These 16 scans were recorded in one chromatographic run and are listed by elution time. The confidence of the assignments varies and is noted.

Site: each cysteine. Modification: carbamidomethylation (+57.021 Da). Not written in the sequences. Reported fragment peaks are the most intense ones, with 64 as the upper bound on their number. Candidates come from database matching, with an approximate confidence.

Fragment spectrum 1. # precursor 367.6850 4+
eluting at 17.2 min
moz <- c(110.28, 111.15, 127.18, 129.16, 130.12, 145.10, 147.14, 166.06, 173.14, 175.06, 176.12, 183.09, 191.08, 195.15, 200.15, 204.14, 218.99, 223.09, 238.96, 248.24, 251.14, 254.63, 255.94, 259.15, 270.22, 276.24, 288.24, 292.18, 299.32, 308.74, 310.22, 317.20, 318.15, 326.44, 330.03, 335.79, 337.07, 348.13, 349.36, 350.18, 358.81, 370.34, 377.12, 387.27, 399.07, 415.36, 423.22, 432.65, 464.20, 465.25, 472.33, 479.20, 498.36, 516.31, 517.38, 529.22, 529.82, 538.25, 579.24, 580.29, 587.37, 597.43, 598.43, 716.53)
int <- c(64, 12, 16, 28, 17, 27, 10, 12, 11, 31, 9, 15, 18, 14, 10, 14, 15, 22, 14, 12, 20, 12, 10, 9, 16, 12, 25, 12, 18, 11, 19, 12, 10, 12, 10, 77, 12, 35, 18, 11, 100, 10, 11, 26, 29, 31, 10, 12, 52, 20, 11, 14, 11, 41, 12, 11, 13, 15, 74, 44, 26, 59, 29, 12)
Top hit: TATHIDIHDSTTR
Conf.: almost certain, 98%
Cleavages seen: 9 of 12; Stretches of unproven order: T1-A2, T3-H4, I5-D6
Fragment matches:
358.81 y6^2+
335.79 b9^3+
579.24 y5
110.28 H immonium
464.20 y4
415.36 y7^2+
175.06 y1
145.10 a2
465.25 y4 13C
276.24 y2
173.14 b2
377.12 y3
529.22 y9^2+

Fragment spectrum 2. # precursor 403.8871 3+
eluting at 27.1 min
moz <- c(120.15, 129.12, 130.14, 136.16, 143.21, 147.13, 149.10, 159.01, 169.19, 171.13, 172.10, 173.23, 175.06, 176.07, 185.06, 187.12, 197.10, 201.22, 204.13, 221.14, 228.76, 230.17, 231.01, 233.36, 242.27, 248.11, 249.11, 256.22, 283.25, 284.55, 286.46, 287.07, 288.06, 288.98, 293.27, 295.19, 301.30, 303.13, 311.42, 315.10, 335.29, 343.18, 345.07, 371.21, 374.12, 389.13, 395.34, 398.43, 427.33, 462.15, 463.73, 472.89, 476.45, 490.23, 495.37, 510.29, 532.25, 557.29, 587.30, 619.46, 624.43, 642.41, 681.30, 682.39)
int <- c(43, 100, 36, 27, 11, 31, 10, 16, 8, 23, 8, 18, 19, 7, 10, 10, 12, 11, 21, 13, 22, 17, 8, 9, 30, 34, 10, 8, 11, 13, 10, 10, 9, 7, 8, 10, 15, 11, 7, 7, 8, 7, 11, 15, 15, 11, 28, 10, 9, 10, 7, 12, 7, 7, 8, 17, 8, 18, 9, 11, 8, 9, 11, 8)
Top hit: LKSLSGNDFTK
Conf.: highly likely, 95%
Cleavages seen: 7 of 10; Stretches of unproven order: L1-K2, S3-S5
Fragment matches:
129.12 y1-H2O
120.15 F immonium
248.11 y2
147.13 y1
242.27 b2
395.34 y3
510.29 y4
301.30 a3
681.30 y6
532.25 b10^2+
624.43 y5

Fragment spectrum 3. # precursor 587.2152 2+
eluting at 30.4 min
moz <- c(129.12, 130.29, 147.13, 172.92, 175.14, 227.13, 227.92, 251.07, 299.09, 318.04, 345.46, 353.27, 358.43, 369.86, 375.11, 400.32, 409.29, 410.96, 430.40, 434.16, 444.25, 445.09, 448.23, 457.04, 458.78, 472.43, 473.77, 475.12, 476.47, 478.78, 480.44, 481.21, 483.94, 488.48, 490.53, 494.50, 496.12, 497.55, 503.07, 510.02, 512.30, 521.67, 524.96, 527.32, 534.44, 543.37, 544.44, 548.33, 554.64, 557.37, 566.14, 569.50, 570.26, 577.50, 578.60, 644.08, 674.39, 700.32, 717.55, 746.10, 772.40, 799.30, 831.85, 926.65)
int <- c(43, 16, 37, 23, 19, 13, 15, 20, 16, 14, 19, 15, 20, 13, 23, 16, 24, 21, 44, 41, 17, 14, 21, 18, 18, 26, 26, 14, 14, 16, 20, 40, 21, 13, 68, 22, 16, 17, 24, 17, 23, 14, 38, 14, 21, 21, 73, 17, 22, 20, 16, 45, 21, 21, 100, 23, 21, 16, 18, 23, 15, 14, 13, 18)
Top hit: unknown

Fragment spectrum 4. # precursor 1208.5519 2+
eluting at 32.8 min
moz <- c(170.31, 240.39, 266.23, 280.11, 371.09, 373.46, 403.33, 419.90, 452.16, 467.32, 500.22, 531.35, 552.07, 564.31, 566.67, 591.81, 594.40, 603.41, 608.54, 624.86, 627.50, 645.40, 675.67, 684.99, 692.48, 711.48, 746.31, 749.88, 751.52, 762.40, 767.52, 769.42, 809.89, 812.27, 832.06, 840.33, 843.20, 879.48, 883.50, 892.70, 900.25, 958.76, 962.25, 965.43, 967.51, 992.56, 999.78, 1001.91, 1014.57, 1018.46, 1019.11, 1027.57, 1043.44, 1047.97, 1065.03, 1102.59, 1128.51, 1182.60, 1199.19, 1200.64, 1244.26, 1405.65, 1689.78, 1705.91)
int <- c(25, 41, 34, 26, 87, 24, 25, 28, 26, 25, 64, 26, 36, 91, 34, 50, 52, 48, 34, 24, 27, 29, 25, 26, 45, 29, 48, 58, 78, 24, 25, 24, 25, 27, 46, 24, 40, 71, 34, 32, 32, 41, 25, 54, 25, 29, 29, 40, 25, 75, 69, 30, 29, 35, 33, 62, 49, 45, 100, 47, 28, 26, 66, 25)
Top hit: not identified

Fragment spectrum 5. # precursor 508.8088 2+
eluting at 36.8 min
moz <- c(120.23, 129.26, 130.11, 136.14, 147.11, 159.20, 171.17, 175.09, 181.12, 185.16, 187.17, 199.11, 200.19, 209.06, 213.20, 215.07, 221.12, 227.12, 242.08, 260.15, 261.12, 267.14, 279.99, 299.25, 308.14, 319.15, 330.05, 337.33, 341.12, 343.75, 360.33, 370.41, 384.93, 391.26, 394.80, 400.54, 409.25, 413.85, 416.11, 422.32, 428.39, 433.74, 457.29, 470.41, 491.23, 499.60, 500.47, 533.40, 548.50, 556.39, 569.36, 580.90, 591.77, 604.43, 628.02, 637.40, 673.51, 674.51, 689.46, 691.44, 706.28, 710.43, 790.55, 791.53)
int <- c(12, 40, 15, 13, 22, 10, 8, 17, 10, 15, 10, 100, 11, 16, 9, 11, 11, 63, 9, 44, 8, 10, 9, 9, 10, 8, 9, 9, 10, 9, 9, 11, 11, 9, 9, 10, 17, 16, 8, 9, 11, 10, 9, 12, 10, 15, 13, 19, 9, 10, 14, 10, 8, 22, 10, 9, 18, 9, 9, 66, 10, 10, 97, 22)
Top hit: LIVSAGTTVR
Conf.: highly likely, 85%
Cleavages seen: 5 of 9; Stretches of unproven order: G6-V9
Fragment matches:
199.11 a2
790.55 y8
691.44 y7
227.12 b2
604.43 y6
791.53 y8 13C
533.40 y5
175.09 y1

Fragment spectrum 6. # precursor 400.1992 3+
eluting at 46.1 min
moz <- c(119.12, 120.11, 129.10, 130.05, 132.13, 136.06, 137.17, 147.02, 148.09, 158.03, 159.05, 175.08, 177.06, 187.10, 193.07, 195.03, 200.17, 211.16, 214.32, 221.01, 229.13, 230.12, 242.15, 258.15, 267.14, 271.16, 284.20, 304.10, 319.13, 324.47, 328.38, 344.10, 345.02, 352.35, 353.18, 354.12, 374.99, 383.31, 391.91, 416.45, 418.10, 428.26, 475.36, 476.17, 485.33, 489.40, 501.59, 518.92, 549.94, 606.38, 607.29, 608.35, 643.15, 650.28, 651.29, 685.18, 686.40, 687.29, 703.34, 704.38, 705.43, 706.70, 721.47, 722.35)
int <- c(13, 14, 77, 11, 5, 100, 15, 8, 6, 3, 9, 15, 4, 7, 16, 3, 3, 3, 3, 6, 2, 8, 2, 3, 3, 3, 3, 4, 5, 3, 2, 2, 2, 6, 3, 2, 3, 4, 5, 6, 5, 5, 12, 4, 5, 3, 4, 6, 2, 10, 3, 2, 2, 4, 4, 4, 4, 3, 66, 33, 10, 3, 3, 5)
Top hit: YGFKPMGGWR
Conf.: highly likely, 90%
Cleavages seen: 5 of 9; Stretches of unproven order: Y1-G2, F3-K4, G7-W9
Fragment matches:
136.06 Y immonium
703.34 y6
704.38 y6 13C
193.07 a2
175.08 y1
120.11 F immonium
475.36 y4
606.38 y5
159.05 W immonium
221.01 b2
476.17 y4 13C
607.29 y5 13C

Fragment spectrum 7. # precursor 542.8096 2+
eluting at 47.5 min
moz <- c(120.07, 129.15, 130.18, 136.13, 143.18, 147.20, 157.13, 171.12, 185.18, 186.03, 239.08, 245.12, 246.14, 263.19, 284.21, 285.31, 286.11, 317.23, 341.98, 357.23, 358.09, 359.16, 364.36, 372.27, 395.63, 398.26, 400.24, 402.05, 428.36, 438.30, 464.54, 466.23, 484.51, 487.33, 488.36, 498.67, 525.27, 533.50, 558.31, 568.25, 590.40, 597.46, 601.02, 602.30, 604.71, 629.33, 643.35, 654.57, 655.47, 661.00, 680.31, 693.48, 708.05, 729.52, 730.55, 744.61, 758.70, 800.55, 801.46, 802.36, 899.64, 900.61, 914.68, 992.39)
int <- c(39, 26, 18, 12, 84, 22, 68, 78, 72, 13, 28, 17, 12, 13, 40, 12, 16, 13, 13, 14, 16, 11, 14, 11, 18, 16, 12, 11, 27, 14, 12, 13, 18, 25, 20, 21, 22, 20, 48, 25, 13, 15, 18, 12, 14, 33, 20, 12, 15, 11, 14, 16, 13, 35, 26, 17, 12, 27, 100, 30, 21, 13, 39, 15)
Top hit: VALGDAAGAALR
Conf.: almost certain, 98%
Cleavages seen: 6 of 11; Stretches of unproven order: V1-A2, G4-D5, A9-R12
Fragment matches:
801.46 y9
143.18 a2
171.12 b2
157.13 y1-H2O
558.31 y6
284.21 b3
914.68 y10
629.33 y7
802.36 y9 13C
428.36 a5
487.33 y5
655.47 b8
438.30 b5-H2O

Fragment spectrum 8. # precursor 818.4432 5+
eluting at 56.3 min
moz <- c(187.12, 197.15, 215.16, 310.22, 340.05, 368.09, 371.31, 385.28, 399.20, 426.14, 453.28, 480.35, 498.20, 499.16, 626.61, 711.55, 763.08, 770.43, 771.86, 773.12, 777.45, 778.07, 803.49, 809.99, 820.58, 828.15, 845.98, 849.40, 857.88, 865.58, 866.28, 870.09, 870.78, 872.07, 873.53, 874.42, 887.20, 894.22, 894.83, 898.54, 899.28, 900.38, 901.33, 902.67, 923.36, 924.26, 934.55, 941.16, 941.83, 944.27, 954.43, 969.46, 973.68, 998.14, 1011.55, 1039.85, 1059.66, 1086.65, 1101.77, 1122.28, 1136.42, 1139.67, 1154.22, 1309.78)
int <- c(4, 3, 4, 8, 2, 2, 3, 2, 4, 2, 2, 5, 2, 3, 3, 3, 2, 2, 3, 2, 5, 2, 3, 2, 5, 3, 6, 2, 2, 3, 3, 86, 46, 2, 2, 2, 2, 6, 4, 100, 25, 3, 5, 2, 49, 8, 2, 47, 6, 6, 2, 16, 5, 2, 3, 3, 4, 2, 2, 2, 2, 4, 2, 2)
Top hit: no peptide assigned

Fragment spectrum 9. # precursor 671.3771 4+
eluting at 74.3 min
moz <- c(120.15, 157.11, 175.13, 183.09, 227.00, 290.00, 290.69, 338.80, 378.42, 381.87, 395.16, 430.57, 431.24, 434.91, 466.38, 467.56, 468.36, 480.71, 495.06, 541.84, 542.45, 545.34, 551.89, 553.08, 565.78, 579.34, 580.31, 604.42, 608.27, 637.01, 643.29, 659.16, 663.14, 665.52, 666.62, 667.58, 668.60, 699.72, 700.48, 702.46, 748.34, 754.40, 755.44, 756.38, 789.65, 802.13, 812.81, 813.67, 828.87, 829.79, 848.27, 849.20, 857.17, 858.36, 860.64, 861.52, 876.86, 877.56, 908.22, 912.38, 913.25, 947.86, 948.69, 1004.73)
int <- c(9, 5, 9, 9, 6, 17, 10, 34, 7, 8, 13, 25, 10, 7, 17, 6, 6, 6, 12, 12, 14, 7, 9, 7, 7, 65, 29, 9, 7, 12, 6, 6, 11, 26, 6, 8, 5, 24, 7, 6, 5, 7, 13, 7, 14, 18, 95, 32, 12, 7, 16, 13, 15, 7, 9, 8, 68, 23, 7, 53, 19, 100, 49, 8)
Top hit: no peptide assigned

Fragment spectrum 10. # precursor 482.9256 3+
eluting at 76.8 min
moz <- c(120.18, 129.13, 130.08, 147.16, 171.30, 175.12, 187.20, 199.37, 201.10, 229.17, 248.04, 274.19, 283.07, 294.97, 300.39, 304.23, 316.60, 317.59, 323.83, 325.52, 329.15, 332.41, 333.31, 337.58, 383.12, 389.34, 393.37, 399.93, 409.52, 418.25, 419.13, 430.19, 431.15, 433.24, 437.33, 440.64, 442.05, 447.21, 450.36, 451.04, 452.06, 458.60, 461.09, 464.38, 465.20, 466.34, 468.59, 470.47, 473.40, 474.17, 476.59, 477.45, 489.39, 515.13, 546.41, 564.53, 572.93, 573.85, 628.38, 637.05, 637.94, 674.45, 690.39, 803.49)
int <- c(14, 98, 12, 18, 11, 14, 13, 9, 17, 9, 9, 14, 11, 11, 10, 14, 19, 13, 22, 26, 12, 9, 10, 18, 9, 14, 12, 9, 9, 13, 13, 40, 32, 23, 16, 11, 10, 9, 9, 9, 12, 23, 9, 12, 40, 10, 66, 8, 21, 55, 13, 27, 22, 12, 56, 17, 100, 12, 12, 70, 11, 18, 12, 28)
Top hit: EAGYVVAPASLDVR
Conf.: less likely, 35%
Fragment matches:
637.05 b13^2+
430.19 b9^2+
473.40 b10^2+
201.10 b2
389.34 y3
274.19 y2
175.12 y1
464.38 y9^2+ or b10-H2O^2+
690.39 b7

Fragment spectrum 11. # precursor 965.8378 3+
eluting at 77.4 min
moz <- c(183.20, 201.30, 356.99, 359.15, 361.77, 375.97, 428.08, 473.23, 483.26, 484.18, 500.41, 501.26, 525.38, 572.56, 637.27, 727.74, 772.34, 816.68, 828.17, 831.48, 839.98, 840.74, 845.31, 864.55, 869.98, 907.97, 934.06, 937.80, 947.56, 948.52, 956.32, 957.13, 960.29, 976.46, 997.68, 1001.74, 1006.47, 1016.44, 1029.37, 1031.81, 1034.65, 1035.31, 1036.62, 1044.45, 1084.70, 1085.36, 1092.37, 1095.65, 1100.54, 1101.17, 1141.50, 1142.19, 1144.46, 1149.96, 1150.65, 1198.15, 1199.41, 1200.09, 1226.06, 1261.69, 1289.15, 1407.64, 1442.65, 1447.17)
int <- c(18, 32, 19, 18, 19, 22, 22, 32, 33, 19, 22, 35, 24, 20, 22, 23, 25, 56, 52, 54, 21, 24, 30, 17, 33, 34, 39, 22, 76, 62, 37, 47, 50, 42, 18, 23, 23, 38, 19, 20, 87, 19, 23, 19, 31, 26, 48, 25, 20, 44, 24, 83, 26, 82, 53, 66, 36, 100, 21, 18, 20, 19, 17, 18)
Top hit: SLGSGVIVDGSGLVITNNHVIENMNEVK
Conf.: highly likely, 90%
Cleavages seen: 9 of 27; Stretches of unproven order: S1-L2, G3-V6, S11-G12, L13-V14, I15-V20, I21-K28
Fragment matches:
1034.65 y19^2+
1198.15 y22^2+
828.17 y14^2+
1092.37 y20^2+
976.46 y8
934.06 y16^2+
501.26 b6
483.26 b6-H2O
201.30 b2
1141.50 y21^2+
1006.47 y18^2+
1029.37 b12
183.20 b2-H2O

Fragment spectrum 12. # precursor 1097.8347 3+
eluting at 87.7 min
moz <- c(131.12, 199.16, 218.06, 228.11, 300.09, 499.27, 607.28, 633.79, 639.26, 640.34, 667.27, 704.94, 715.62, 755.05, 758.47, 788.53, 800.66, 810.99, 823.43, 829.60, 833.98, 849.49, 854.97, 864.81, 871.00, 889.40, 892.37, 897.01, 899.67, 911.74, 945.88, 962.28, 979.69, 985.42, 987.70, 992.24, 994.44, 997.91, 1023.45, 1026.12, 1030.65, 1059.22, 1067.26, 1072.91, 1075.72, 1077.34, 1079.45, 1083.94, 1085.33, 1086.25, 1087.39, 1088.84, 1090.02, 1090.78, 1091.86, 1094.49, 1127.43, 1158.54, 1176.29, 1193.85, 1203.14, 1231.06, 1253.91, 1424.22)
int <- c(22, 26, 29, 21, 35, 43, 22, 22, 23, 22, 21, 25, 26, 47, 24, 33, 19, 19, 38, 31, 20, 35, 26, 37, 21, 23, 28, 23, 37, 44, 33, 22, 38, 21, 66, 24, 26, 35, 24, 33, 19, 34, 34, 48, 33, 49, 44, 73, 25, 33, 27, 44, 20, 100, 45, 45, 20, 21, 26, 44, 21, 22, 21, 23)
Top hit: unidentified

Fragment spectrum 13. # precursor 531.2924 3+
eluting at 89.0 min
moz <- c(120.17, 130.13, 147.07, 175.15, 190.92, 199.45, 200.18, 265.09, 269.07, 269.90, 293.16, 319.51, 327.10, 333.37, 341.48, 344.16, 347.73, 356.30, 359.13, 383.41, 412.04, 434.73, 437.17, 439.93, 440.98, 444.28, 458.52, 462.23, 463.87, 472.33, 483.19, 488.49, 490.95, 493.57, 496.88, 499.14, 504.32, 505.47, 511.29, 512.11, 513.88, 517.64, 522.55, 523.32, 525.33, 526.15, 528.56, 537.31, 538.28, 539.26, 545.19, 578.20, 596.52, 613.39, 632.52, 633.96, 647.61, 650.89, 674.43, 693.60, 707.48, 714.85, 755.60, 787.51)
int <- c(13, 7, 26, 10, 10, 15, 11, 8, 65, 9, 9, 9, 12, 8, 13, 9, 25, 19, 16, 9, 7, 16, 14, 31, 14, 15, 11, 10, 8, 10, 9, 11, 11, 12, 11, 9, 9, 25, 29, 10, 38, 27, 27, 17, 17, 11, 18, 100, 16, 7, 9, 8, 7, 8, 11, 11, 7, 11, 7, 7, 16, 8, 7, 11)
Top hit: unassigned

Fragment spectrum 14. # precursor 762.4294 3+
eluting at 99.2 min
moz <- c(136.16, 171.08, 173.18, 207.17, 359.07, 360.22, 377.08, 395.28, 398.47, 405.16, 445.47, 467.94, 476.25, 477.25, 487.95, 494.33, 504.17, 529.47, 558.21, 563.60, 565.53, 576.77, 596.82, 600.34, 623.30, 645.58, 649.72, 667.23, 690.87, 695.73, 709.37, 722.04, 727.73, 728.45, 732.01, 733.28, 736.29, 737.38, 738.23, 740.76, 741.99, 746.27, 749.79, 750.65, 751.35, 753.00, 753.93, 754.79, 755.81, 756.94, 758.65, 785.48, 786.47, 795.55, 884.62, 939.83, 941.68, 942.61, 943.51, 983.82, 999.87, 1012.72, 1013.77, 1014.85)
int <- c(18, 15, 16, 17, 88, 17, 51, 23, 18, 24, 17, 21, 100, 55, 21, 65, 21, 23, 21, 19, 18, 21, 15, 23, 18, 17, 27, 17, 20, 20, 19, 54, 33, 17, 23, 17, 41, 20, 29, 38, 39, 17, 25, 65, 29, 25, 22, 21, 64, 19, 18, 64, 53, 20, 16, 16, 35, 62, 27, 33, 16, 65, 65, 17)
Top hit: no peptide assigned

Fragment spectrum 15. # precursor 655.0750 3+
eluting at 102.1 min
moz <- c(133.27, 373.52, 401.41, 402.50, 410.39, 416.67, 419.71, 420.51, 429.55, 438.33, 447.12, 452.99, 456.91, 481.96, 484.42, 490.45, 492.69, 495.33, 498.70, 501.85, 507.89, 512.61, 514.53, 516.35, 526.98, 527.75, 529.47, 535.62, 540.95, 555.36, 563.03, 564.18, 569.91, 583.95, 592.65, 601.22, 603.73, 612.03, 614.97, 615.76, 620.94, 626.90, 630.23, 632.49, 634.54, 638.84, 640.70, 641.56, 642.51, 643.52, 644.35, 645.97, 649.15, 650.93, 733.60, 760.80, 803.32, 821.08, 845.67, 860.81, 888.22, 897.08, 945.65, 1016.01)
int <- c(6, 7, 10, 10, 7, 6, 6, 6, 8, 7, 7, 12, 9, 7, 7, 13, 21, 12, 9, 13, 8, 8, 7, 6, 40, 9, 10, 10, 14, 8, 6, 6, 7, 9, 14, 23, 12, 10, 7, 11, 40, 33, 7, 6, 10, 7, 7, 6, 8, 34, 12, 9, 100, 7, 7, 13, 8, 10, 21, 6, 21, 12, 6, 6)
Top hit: no peptide assigned

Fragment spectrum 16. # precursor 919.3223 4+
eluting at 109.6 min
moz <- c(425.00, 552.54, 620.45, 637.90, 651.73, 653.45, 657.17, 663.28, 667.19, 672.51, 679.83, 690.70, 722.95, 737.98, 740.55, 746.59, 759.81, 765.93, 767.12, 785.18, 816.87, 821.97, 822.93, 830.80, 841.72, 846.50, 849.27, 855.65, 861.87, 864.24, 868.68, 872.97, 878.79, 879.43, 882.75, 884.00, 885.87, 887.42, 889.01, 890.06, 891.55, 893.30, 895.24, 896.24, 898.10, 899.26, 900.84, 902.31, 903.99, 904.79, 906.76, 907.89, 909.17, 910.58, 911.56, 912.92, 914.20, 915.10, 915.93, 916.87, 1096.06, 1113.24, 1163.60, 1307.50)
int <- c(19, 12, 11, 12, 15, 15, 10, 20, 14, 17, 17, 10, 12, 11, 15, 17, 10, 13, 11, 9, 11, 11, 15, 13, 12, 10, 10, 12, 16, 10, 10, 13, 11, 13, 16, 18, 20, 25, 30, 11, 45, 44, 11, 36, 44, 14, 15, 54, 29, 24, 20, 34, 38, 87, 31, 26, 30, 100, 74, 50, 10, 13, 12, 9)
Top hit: none found

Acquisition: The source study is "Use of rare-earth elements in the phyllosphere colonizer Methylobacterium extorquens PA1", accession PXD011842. Origin (species): Methylorubrum extorquens PA1. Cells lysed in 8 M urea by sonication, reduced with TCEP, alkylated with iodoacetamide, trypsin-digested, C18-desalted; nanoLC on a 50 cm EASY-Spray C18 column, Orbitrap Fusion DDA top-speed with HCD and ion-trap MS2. Recorded for this sample: strain: PA1; material: bacterial cells; setting: in planta (Arabidopsis thaliana phyllosphere). For digestion, trypsin was used. Mass spectrometer Orbitrap Fusion, fragmentation HCD. Fragment m/z values are accurate only to about 0.5.